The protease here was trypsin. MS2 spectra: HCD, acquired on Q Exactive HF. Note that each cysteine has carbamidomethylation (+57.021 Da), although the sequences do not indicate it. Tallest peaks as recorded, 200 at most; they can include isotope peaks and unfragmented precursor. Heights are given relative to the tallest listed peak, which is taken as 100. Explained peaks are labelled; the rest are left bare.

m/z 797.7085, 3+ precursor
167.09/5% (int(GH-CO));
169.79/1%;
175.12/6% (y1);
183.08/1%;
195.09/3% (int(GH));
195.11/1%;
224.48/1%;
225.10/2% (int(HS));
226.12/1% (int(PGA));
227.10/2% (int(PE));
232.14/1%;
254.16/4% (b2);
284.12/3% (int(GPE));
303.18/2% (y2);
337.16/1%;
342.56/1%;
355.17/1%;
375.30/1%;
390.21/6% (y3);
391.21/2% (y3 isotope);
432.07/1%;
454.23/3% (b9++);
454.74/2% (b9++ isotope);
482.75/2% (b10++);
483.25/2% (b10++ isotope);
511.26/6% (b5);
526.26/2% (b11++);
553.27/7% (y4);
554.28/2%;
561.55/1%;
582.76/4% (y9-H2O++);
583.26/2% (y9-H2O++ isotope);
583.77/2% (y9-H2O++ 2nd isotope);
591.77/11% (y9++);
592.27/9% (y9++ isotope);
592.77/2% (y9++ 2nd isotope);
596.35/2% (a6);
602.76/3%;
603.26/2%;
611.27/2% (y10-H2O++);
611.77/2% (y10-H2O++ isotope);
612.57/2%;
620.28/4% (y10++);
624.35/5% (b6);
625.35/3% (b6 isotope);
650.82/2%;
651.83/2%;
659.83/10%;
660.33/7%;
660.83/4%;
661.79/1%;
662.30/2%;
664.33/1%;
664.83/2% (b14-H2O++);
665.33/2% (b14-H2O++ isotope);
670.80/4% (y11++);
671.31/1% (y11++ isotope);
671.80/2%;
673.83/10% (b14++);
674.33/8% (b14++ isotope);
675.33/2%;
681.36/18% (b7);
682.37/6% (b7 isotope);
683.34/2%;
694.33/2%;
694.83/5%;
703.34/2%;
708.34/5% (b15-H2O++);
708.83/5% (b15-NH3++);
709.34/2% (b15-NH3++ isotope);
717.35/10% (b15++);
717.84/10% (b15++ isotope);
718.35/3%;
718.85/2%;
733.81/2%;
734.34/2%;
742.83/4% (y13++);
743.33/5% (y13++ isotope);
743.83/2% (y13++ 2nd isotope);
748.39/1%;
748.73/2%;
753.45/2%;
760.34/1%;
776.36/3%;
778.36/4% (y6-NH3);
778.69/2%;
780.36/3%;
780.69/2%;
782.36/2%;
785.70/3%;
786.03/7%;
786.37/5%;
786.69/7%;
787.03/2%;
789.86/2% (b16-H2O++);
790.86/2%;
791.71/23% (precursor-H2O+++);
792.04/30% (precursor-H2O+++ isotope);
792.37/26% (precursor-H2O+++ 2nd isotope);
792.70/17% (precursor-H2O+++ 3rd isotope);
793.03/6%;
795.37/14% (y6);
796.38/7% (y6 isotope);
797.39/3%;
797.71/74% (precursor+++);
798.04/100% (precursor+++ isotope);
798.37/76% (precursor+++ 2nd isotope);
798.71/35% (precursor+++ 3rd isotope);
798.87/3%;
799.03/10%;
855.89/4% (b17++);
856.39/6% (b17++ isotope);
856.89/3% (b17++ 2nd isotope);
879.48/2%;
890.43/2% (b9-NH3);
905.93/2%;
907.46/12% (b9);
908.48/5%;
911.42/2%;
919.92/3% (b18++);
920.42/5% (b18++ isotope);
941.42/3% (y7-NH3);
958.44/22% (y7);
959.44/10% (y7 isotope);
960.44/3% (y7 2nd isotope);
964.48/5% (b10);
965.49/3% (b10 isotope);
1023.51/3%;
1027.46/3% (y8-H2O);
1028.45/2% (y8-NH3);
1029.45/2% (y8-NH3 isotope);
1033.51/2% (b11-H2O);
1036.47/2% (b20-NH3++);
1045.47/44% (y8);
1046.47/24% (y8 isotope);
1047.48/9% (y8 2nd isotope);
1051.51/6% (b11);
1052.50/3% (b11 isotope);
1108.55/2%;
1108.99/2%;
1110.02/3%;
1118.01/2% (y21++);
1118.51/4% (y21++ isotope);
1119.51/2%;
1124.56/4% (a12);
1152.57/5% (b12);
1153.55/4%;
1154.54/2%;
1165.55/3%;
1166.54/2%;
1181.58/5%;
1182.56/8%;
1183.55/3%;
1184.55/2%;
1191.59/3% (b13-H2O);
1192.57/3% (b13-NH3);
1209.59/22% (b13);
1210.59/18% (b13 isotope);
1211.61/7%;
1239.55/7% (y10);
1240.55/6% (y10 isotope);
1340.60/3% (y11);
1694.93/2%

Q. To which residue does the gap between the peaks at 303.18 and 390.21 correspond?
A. The gap comes to 87.03. The residue that fits is serine (S), residue mass 87.03.

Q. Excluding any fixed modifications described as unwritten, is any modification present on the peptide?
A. The answer is no.

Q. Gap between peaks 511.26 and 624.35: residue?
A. The spacing of 113.09 matches leucine or isoleucine (L/I), whose residue mass is 113.08.

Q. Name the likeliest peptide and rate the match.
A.
  RPGAELGPEGSTGHSYNQYSQR | 99%

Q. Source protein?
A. Fibronectin (FN1, A0A8D1VDG8), residues 2427 to 2448; the same sequence is also encoded elsewhere (other genes: 4).

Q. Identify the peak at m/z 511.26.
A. The annotation at m/z 511.26 is b5, which stands for the first 5 residues (RPGAE), charge 1+.